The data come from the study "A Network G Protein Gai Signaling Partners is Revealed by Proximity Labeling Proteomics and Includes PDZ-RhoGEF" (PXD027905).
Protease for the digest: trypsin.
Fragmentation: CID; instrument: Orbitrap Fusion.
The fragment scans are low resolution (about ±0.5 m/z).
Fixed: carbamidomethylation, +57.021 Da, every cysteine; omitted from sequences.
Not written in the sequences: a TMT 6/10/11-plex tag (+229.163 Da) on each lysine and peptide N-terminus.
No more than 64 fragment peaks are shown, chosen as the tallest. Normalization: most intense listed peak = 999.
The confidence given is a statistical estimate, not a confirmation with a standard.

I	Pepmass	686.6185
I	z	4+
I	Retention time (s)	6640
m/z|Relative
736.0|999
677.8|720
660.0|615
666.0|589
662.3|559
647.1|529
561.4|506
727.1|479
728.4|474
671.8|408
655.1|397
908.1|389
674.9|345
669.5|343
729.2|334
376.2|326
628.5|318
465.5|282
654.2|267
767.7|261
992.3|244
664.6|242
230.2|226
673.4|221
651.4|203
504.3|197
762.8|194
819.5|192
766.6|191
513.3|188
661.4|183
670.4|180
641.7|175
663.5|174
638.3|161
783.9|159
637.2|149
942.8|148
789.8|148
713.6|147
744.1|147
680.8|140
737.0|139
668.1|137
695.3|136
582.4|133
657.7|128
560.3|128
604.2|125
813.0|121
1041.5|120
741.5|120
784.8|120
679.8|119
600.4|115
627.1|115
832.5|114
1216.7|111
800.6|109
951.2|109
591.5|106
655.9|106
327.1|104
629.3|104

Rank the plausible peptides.
VSMVHGSSLETLPSCPAVTGQK
ID confidence: 99%

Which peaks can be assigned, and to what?
376.2 is y1, 504.3 is y2, 561.4 is y3, 662.3 is y4, 832.5 is y6, 465.5 is y7^2, 679.8 is b11^2, 736.0 is b12^2, 908.1 is b15^2, 992.3 is b17^2, 1041.5 is b18^2, 727.1 is b12-H2O^2 or y19-H2O^3, 663.5 is y4 isotope

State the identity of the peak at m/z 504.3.
That peak, m/z 504.3, is y2: the last 2 residues (QK), charge 1+.

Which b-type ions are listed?
b11, b12, b15, b17 and b18.